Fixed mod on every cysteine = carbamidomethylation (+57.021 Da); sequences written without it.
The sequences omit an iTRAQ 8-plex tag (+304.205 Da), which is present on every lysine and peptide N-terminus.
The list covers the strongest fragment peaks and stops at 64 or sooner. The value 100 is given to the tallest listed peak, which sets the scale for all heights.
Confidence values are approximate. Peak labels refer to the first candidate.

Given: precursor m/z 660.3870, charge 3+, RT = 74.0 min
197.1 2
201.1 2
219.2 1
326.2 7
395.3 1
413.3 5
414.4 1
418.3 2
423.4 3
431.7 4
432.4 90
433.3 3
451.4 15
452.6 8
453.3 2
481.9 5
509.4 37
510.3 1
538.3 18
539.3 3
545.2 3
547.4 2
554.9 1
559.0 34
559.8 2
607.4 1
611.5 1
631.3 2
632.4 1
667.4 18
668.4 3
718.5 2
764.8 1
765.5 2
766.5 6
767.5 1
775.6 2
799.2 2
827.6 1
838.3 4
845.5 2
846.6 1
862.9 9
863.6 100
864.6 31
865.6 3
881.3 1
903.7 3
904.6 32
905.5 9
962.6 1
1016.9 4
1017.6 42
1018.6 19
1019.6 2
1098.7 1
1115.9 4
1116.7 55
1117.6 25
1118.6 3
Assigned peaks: [(451.4, "y1"), (667.4, "y3"), (766.5, "y4"), (863.6, "y5"), (432.4, "y5 2+"), (962.6, "y6"), (481.9, "y6 2+"), (418.3, "b1"), (904.6, "b5"), (1017.6, "b6"), (509.4, "b6 2+"), (1116.7, "b7"), (559.0, "b7 2+"), (538.3, "y2 or y7 2+"), (668.4, "y3 isotope"), (767.5, "y4 isotope"), (864.6, "y5 isotope"), (905.5, "b5 isotope"), (1018.6, "b6 isotope"), (1117.6, "b7 isotope")]
Top candidate: IEDLELVPVESK
Certainty: secure, 99%
Modified residues: only the fixed ones
Elemental formula: C75[13C]14H151N19[15N]2O28
Protein match: Villin-1 (Vil1, A6JVU7)
Protein positions: 405-416
Precursor neutral mass: 1978.139 Da
Order not fixed by the main ion series: E2-E5, E10-S11

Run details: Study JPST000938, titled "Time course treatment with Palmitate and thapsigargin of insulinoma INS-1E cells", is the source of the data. The biological material was derived from Rattus rattus. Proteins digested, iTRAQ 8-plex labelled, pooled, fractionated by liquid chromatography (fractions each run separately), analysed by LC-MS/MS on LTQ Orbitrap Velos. Experimental condition: material: INS-1E insulinoma cells; strain: INS-1E. Protein cleavage by trypsin. Peptides were fragmented with CID and the spectra were recorded on LTQ Orbitrap Velos. Fragment m/z values are accurate only to about 0.5.